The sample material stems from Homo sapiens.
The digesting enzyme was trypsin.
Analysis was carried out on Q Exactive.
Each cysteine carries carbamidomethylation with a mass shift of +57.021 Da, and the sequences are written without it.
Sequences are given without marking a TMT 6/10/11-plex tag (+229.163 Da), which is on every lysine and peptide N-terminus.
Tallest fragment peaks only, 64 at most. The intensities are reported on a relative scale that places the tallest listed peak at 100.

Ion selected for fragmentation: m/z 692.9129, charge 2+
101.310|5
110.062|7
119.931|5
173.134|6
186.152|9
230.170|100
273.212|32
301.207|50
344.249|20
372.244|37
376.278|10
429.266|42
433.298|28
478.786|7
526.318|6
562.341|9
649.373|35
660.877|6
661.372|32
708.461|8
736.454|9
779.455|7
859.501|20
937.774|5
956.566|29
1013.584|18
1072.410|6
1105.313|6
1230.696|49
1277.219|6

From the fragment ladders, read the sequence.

Converting the precursor at m/z 692.9129 (2+) to neutral mass gives 1383.811 Da.

Start at 19.018 (water plus a proton) and follow the y series from the C-terminus:
y1 376.278: +357.260 = K(+229.16)
y2 433.298: +57.020 = G
y3 562.341: +129.043 = E
y4 649.373: +87.032 = S
y6 859.501: +210.128 = a gap that may be L/I + P (this step gives no order)
y7 956.566: +97.065 = P
y8 1013.584: +57.018 = G
What is left from the last y ion to MH+: 371.23 = maybe A + A, after taking off the terminal +229.16

The b ions, taken from the N-terminus, build up from a proton (1.007):
b1 301.207: +300.200 = A with the terminal +229.16
b2 372.244: +71.037 = A
b3 429.266: +57.022 = G
b4 526.318: +97.052 = P
b6 736.454: +210.136 = a gap that may be L/I + P (this step gives no order)

The steps fix AAGP[210.136]SEGK, where a mass stands for residues that they leave open.

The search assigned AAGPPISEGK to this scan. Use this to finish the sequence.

The gap of 210.136 is PI, calculated 210.137.
Total: 1383.813 Da calculated, 1383.811 Da from the precursor.

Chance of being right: 99%
Matched peaks: 230.17 [intact tag], 273.21 [a1], 301.21 [b1], 344.25 [a2], 372.24 [b2], 376.28 [y1], 429.27 [b3], 433.30 [y2], 478.79 [y7++], 526.32 [b4], 562.34 [y3], 649.37 [y4], 708.46 [a6], 736.45 [b6], 859.50 [y6], 956.57 [y7], 1013.58 [y8]